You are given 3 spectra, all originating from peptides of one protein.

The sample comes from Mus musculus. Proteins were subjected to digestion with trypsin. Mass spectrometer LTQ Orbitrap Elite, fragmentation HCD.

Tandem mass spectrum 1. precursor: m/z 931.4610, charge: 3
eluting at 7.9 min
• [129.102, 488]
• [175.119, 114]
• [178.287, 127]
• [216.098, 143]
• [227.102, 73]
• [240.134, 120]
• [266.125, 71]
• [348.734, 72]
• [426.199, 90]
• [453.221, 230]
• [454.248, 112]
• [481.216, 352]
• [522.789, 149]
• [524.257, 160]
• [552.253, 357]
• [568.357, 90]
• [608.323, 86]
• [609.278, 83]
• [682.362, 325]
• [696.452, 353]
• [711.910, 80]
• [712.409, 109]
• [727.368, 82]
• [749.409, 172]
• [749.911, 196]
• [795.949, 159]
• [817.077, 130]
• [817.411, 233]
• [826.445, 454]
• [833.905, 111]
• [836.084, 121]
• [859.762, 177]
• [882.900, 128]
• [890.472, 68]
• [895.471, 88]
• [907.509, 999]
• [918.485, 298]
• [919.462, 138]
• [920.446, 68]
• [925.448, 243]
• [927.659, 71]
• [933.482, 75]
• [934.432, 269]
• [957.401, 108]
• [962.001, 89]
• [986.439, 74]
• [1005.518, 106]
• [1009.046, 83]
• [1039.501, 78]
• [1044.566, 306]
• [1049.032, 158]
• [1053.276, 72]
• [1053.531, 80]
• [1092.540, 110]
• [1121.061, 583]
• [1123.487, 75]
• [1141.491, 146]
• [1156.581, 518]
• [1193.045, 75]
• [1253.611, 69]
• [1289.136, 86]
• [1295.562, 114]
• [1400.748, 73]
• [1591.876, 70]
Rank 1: SQAGHAGSSSSPSPGPPMKHPKPSVHSR (99%)
Interpreted peaks: 907.509 -> y(8); 1121.061 -> y(22) 2+; 1156.581 -> y(23) 2+; 826.445 -> y(15) 2+; 552.253 -> b(6); 481.216 -> b(5); 682.362 -> y(6); 1044.566 -> y(9); 918.485 -> y(17) 2+; 934.432 -> b(20)-H2O 2+; 925.448 -> p-H2O 3+; 453.221 -> a(5); 749.911 -> y(13) 2+ 13C; 859.762 -> y(26) 3+; 749.409 -> y(13) 2+; 524.257 -> a(6); 1049.032 -> y(20) 2+; 522.789 -> y(9) 2+; 1141.491 -> b(13); 216.098 -> b(2); 836.084 -> y(25) 3+; 175.119 -> y(1); 1295.562 -> b(15); 454.248 -> int(PPMK); 1092.540 -> y(21) 2+; 957.401 -> b(11); 1005.518 -> y(19) 2+; 962.001 -> y(18) 2+; 1289.136 -> y(26) 2+; 608.323 -> int(PGPPMK); 609.278 -> b(7); 1123.487 -> b(13)-H2O; 1400.748 -> y(12); 266.125 -> int(AGH); 1253.611 -> y(25) 2+; 890.472 -> y(8)-NH3

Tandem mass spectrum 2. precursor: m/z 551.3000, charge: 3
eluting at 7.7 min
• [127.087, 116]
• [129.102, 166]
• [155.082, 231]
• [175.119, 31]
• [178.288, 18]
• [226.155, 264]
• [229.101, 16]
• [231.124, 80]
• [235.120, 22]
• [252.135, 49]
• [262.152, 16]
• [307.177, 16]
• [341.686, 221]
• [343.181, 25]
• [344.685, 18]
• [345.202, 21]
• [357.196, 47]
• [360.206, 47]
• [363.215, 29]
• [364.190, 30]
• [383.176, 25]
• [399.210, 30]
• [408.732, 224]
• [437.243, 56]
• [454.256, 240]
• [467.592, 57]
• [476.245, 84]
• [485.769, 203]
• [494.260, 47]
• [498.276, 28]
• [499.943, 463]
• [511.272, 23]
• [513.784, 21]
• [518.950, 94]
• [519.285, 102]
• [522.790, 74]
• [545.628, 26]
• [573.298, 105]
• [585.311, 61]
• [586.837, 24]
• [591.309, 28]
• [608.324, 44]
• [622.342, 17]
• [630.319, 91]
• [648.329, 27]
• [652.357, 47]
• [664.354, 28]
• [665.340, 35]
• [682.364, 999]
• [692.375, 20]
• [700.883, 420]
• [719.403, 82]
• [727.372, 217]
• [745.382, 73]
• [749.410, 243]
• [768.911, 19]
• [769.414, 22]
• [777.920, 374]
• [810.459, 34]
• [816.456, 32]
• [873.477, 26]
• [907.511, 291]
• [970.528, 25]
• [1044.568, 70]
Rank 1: PGPPMKHPKPSVHSR (99%)
Interpreted peaks: 682.364 -> y(6); 499.943 -> y(13) 3+; 700.883 -> y(12) 2+; 777.920 -> y(14) 2+; 907.511 -> y(8); 226.155 -> int(PK); 749.410 -> y(13) 2+; 454.256 -> y(8) 2+; 155.082 -> b(2); 341.686 -> y(6) 2+; 727.372 -> b(7)-H2O; 485.769 -> b(9) 2+; 127.087 -> a(2); 519.285 -> y(14) 3+ 13C; 518.950 -> y(14) 3+; 719.403 -> int(PMKHPK); 522.790 -> y(9) 2+; 745.382 -> b(7); 1044.568 -> y(9); 585.311 -> y(5); 467.592 -> y(12) 3+; 252.135 -> b(3); 357.196 -> int(PMK); 652.357 -> y(11) 2+; 608.324 -> b(6); 665.340 -> y(6)-NH3; 810.459 -> y(7); 175.119 -> y(1); 399.210 -> y(3); 364.190 -> b(7)-H2O 2+; 363.215 -> int(KHP); 664.354 -> y(6)-H2O; 498.276 -> y(4); 591.309 -> int(PPMKH); 545.628 -> p-NH3 3+; 970.528 -> b(9); 383.176 -> int(GPPM); 586.837 -> y(10) 2+; 235.120 -> int(HP); 769.414 -> y(14)-NH3 2+; 513.784 -> y(9)-H2O 2+; 692.375 -> y(12)-NH3 2+; 768.911 -> y(14)-H2O 2+; 262.152 -> y(2); 229.101 -> int(PM)

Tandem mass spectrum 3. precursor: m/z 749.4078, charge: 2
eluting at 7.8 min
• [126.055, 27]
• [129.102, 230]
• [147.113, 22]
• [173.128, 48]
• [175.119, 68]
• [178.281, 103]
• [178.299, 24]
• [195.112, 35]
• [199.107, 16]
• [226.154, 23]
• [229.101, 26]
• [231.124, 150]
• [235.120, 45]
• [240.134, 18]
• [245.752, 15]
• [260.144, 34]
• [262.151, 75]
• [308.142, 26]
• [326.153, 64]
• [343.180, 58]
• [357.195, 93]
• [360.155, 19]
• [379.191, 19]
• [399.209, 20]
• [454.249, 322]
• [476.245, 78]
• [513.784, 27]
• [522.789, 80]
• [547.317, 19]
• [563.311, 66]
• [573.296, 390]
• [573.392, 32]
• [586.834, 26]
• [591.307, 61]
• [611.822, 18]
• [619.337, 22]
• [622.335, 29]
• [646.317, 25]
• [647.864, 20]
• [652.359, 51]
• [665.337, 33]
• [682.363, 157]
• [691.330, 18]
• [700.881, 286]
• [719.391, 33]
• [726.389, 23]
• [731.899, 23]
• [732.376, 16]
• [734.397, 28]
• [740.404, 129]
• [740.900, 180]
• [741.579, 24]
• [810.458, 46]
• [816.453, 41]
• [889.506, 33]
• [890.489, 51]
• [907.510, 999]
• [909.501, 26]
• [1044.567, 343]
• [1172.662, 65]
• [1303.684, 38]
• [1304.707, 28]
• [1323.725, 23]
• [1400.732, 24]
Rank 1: PPMKHPKPSVHSR (99%)
Interpreted peaks: 907.510 -> y(8); 573.296 -> b(5)-H2O; 1044.567 -> y(9); 454.249 -> b(4); 700.881 -> y(12) 2+; 740.900 -> p-NH3 2+; 682.363 -> y(6); 740.404 -> p-H2O 2+; 357.195 -> int(PMK); 522.789 -> y(9) 2+; 262.151 -> y(2); 175.119 -> y(1); 563.311 -> a(5); 1172.662 -> y(10); 326.153 -> b(3); 591.307 -> b(5); 890.489 -> y(8)-NH3; 652.359 -> y(11) 2+; 810.458 -> y(7); 235.120 -> int(HP); 816.453 -> b(7); 195.112 -> b(2); 260.144 -> int(MK); 665.337 -> y(6)-NH3; 889.506 -> y(8)-H2O; 513.784 -> y(9)-H2O 2+; 308.142 -> b(3)-H2O; 586.834 -> y(10) 2+; 229.101 -> int(PM); 226.154 -> int(PK); 399.209 -> y(3)

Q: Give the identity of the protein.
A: Nuclear transition protein 2 (Tnp2, P11378).

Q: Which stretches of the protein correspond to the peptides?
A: SQAGHAGSSSSPSPGPPMKHPKPSVHSR (42-69), PGPPMKHPKPSVHSR (55-69), PPMKHPKPSVHSR (57-69).

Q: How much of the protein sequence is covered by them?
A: 28 out of 117 residues (24%).